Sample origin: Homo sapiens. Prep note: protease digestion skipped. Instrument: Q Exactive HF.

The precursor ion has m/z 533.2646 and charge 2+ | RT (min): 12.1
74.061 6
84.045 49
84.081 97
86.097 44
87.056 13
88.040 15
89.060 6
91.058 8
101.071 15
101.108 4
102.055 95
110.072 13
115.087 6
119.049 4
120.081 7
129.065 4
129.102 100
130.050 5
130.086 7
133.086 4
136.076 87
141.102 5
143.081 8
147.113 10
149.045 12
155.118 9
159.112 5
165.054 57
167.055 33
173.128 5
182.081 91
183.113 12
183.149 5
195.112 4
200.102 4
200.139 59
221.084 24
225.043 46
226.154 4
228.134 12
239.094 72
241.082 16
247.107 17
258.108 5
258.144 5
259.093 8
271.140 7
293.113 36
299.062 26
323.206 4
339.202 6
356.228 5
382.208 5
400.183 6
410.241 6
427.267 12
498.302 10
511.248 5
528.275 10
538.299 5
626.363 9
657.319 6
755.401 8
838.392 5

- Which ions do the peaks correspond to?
  immonium K-NH3 = 84.081 | immonium E = 102.055 | y1 = 182.081 | immonium Y = 136.076 | a2 = 200.139 | immonium E-H2O = 84.045 | immonium L/I = 86.097 | y2-H2O = 293.113 | immonium Q = 101.071 | a1 = 87.056 | b2 = 228.134 | b4 = 427.267 | b5 = 498.302 | b6 = 626.363 | b7 = 755.401 | internal-AAQ = 271.140 | b4-NH3 = 410.241 | internal-AAQE = 400.183 | b3-NH3 = 339.202 | y7 = 838.392 | b3 = 356.228 | immonium K = 101.108

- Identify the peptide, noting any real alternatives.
  NLKAAQEEY (confidence 99%)

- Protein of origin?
  Fructose-bisphosphate aldolase A (ALDOA, P04075), residues 320 to 328.

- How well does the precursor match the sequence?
  The deviation from the calculated m/z of 533.2642 is +0.8 ppm.

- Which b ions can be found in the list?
  b2, b3, b4, b5, b6 and b7.